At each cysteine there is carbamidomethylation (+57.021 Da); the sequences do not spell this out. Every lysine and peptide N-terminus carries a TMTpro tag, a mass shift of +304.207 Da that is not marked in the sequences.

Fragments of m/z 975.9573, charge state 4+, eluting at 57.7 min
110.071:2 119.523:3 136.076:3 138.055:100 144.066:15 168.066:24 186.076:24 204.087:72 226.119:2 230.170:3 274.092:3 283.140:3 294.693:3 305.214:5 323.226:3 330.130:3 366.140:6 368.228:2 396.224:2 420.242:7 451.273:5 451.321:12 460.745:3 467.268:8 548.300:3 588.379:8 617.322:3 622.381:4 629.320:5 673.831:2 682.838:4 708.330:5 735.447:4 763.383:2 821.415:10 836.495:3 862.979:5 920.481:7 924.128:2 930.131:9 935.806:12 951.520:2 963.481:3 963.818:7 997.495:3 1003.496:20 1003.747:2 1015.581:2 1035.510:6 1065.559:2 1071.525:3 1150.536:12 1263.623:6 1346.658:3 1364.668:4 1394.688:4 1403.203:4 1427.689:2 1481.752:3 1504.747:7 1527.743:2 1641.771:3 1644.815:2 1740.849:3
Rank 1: DQCIVDDITYNVN(HexNAc3Hex3)DTFHK
Confidence in the match: highly likely
Formula: C152[13C]14H260N30[15N]4O70S
Precursor mass error: +2.5 ppm
Explained intensity: 80%
Backbone bonds with an ion: 17 of 17
Protein: Fibronectin (FN1, P02751)
Position in protein: 516-533
Organism: Homo sapiens
Neutral mass: 3899.800 Da
Fragment matches:
451.321: y1
588.379: y2
294.693: y2(2+)
735.447: y3
368.228: y3(2+)
836.495: y4
951.520: y5
1065.559: y6
420.242: b1
548.300: b2
708.330: b3
821.415: b4
920.481: b5
1035.510: b6
1150.536: b7
1263.623: b8
1364.668: b9
1527.743: b10
1641.771: b11
1740.849: b12
763.383: y10-NH3(2+)
1346.658: b9-H2O
138.055: oxonium HexNAc fragment
144.066: oxonium HexNAc fragment
168.066: oxonium HexNAc-2H2O
186.076: oxonium HexNAc-H2O
204.087: oxonium HexNAc
366.140: oxonium HexHexNAc
935.806: Y0(3+)
1003.496: Y1(3+)
1403.203: Y0(2+)
1504.747: Y1(2+)
330.130: internal VDD
110.071: H immonium
136.076: Y immonium
305.214: whole tag

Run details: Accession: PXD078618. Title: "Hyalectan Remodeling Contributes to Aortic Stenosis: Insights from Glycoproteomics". Organism: Homo sapiens. The sample: material: aortic valve leaflet; extract: guanidine HCl extract, glycopeptide enriched (HILIC-Z); multiplexed groups: control valve, noncalcified and calcified regions of diseased valve, pooled reference. The protein sample was treated with trypsin for digestion. Data were collected with HCD fragmentation on Orbitrap Ascend.